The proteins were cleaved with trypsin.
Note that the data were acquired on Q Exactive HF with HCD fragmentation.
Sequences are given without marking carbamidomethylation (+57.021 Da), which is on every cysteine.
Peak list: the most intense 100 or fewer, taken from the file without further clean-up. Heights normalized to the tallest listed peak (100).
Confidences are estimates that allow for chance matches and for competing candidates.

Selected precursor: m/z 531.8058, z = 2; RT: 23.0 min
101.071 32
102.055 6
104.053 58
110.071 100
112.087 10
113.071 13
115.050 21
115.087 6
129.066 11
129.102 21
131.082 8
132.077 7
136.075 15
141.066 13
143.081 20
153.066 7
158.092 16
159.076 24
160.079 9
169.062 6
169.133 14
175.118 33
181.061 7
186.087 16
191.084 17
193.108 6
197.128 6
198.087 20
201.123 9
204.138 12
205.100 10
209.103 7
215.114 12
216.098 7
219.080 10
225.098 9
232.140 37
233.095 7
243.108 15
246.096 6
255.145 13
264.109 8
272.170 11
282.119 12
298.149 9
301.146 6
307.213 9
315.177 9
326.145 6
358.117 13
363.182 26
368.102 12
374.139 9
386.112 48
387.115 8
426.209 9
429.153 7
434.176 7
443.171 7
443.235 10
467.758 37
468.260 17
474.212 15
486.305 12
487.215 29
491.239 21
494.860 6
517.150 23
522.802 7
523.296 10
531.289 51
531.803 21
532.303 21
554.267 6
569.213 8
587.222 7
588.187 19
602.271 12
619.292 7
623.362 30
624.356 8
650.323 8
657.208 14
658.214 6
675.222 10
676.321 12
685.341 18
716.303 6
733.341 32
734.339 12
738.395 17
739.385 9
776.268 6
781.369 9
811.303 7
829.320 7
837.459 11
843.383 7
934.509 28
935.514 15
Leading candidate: KPVDHTLPR
Certainty: very strong
Mods: none
Precursor mass error: -1.1 ppm
Share of listed intensity explained: 28%
Bond coverage: 7 of 8
Observed mass: 1061.597 Da
Assignments:
y1 175.118
y2 272.170
y4 486.305
y5 623.362
y6 738.395
y7 837.459
y8 934.509
y8^2 467.758
y1-NH3 158.092
y2-NH3 255.145
b3-H2O 307.213
prec-H2O^2 522.802
prec-NH3^2 523.296
prec^2 531.803
H immonium 110.071
R-NH3 immonium 112.087
y8^2 13C 468.260
prec^2 13C 532.303
y8 13C 935.514